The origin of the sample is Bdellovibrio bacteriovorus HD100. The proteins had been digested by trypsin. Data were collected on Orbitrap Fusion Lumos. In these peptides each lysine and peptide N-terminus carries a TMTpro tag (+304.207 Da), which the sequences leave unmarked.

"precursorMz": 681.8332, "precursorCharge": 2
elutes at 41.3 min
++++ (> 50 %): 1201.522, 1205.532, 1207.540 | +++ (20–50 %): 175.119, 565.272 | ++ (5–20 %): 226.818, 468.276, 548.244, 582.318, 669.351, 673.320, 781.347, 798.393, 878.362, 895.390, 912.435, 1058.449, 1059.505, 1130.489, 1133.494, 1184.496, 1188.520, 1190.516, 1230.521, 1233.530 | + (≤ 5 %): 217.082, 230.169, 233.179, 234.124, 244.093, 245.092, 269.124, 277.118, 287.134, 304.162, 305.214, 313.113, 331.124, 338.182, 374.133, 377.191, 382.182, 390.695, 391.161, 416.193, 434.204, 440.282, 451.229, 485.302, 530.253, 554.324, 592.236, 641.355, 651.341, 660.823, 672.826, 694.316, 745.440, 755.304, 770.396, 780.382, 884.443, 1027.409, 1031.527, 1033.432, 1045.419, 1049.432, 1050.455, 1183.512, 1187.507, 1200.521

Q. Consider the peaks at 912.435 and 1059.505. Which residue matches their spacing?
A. For a gap of 147.070, the match is phenylalanine (F), with residue mass 147.068.

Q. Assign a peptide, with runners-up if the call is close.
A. YNSENFER
Posterior probability: 99%

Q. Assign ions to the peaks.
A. {"175.119": "y1", "287.134": "y2-NH3", "304.162": "y2", "305.214": "cleaved tag", "313.113": "internal-NSE-H2O", "331.124": "internal-NSE", "391.161": "internal-ENF", "434.204": "y3-NH3", "440.282": "a1", "451.229": "y3", "468.276": "b1", "548.244": "y4-NH3", "554.324": "a2", "565.272": "y4", "582.318": "b2", "641.355": "a3", "651.341": "b3-H2O", "669.351": "b3", "672.826": "precursor-H2O++", "673.320": "precursor-NH3++", "694.316": "y5", "770.396": "a4", "780.382": "b4-H2O", "781.347": "y6", "798.393": "b4", "878.362": "y7-NH3", "884.443": "a5", "895.390": "y7", "912.435": "b5", "1059.505": "b6"}